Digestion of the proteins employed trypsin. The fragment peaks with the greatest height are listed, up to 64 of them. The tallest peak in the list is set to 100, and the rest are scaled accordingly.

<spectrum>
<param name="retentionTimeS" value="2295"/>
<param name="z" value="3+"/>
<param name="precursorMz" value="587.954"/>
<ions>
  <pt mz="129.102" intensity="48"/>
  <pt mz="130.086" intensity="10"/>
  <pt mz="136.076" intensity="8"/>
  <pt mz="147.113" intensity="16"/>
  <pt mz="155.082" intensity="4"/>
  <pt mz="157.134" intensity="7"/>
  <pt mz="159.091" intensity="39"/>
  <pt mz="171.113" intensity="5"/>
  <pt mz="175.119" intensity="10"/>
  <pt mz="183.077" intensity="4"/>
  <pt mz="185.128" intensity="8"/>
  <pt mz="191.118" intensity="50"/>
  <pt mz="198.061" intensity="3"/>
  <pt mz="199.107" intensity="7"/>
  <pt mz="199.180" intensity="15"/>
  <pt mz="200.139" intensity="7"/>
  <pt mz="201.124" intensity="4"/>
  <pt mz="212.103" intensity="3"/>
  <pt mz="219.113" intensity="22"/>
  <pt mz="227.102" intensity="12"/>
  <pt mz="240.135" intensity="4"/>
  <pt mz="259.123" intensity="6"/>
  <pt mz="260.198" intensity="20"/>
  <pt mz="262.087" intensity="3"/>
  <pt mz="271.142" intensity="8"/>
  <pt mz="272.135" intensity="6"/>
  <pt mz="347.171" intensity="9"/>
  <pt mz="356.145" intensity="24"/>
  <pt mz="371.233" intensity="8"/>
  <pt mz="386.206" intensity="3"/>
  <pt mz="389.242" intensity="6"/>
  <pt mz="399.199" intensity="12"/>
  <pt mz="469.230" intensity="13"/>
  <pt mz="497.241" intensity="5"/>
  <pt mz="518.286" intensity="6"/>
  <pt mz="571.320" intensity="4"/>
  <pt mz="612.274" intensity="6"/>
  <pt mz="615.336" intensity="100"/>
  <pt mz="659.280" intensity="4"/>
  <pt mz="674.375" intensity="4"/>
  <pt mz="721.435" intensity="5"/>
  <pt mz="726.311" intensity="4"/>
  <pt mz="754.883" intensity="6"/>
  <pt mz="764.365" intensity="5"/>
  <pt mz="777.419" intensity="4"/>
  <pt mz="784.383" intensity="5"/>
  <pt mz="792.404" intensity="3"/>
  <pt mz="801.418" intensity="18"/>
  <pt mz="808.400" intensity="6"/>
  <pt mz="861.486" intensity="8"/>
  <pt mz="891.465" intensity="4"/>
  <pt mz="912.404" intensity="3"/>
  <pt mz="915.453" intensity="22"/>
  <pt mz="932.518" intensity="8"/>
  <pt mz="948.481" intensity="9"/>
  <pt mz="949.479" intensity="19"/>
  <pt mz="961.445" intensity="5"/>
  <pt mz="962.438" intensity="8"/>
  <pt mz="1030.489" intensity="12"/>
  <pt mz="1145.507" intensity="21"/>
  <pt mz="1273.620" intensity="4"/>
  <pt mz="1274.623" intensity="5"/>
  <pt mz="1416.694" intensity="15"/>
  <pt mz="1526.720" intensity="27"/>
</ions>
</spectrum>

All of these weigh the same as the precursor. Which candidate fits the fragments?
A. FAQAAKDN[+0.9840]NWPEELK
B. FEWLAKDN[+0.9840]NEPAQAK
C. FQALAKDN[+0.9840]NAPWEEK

Option A: FAQAAKDN[+0.9840]NWPEELK.

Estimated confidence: 0.90
Other possibilities: FAQAAKDNN[+0.9840]WPEELK, probability 0.10
Fragment matches (top candidate):
y_1-H2O	129.102
y_1-NH3	130.086
y_1	147.113
Imm-W	159.091
a_2	191.118
int. PE-CO	199.107
int. AK	200.139
b_2	219.113
int. PE	227.102
y_2	260.198
int. AQA	271.142
b_3	347.171
int. PEE	356.145
y_3-H2O	371.233
int. AAKD	386.206
y_3	389.242
int. PEEL	469.230
y_4	518.286
y_5	615.336
y_6-NH3	784.383
y_6	801.418
y_7	915.453
b_9	961.445
y_8	1030.489
y_9	1145.507
y_10	1273.620
y_10 isotope	1274.623
y_13-NH3	1526.720